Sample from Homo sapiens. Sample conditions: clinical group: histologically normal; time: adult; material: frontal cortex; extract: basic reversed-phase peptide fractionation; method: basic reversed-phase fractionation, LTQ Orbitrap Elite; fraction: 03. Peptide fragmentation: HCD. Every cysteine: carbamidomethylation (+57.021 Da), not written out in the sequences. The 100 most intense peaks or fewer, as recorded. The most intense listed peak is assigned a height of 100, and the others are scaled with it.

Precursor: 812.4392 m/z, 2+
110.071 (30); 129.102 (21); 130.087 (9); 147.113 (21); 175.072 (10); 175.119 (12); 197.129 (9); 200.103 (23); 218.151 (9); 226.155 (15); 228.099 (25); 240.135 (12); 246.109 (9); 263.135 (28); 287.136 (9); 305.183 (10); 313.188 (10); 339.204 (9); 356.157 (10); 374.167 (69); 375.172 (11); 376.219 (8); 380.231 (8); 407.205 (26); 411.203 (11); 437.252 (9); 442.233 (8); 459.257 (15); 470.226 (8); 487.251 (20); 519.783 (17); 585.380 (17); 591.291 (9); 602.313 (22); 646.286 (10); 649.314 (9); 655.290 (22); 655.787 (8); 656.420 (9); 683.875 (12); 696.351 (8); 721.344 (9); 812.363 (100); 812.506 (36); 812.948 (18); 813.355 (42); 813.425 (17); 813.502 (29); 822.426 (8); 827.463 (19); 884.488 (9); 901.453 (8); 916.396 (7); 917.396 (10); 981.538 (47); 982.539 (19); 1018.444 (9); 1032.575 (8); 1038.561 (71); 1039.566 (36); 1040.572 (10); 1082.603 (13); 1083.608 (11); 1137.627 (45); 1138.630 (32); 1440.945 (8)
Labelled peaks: y1+ +K (147.11), y2+ +A (218.15), y3+ +S (305.18), y4+ +A (376.22), y6+ +PE (602.31), y8+ +PK (827.46), y9+ +G (884.49), y10+ +P (981.54), y11+ +G (1038.56), y11++ (519.78), y12+ +V (1137.63), b2+ +SS (175.07), b3+ +A (246.11), b4+ +Q (374.17), b5+ +I (487.25), y1-H2O+ (129.10), y1-NH3+ (130.09), b3-H2O+ (228.10), b4-H2O+ (356.16), b5-NH3+ (470.23), a5+ (459.26), int(AQ) (200.10), int(PK) (226.16), int(SAQ) (287.14), int(AQI) (313.19), int(PGPK) (380.23), b4+ iso1 (375.17), y10+ iso1 (982.54), y11+ iso1 (1039.57), y11+ iso2 (1040.57), y12+ iso1 (1138.63)
Leading candidate: SSAQIVGPGPKPEASAK, probability 0.99
Modified residues: none
Formula: C70H118N20O24
Calculated monoisotopic mass: 1622.8628 Da
Precursor mass error: +0.7 ppm
Explained intensity: 52%
Organism: Homo sapiens
Order not shown by the fragments: P10-K11, P12-E13